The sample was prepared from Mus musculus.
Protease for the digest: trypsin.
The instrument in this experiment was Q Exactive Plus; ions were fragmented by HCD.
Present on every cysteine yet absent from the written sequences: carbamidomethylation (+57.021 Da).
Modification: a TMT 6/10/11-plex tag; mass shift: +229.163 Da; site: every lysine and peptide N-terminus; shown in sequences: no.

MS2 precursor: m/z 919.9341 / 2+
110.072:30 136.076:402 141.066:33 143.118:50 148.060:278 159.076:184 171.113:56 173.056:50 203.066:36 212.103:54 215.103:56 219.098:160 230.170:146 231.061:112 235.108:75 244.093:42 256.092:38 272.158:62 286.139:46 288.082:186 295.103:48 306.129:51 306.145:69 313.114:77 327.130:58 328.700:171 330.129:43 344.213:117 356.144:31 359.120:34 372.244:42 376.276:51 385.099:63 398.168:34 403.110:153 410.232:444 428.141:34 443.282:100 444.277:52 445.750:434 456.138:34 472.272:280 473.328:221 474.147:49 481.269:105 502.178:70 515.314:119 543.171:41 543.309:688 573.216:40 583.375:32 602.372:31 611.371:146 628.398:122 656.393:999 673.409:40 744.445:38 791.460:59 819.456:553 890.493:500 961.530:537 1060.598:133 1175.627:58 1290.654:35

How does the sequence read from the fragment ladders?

Precursor neutral mass is 1837.854 Da (m/z 919.9341, charge state 2+).

y fragments, read from the C-terminus, starting with one water and one proton (19.018):
y1 148.060: +129.042 = E
y2 219.098: +71.038 = A
y3 306.129: +87.031 = S
Gap from the last y ion to MH+: 1532.73 = residues left unassigned

Series: b; read from: N-terminus; start: a proton (1.007):
b1 344.213: +343.206 = N with the terminal +229.16
b2 472.272: +128.059 = Q
b3 543.309: +71.037 = A
b4 656.393: +113.084 = L/I
b5 819.456: +163.063 = Y
b6 890.493: +71.037 = A
b7 961.530: +71.037 = A
b8 1060.598: +99.068 = V
b9 1175.627: +115.029 = D
b10 1290.654: +115.027 = D

b 1290.654 plus y 306.129 differs from the neutral mass plus two protons by 243.09 = a mass that would fit D + Q, or E + N, or G + W

Partial sequence: NQALYAAVDD<243.09>SAE. Read L as L or I.

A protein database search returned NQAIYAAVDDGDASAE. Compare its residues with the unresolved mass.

Gap 243.09 -> GDA (243.086)
The peptide's calculated mass is 1837.853 Da.

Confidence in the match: very high
Peak identities:
148.06  y1
219.10  y2
306.13  y3
344.21  b1
472.27  b2
543.31  b3
656.39  b4
819.46  b5
890.49  b6
961.53  b7
1060.60  b8
1175.63  b9
1290.65  b10
444.28  a2
515.31  a3
628.40  a4
791.46  a5
141.07  int AS-H2O
143.12  int AV-CO
159.08  int AS
171.11  int AV
173.06  int DG
203.07  int DD-CO
215.10  int VD
231.06  int DD
235.11  int YA
244.09  int GDA
286.14  int AVD
288.08  int DDG
306.15  int YAA
330.13  int VDD
359.12  int DGDA
403.11  int DDGD
136.08  Y immonium
230.17  whole tag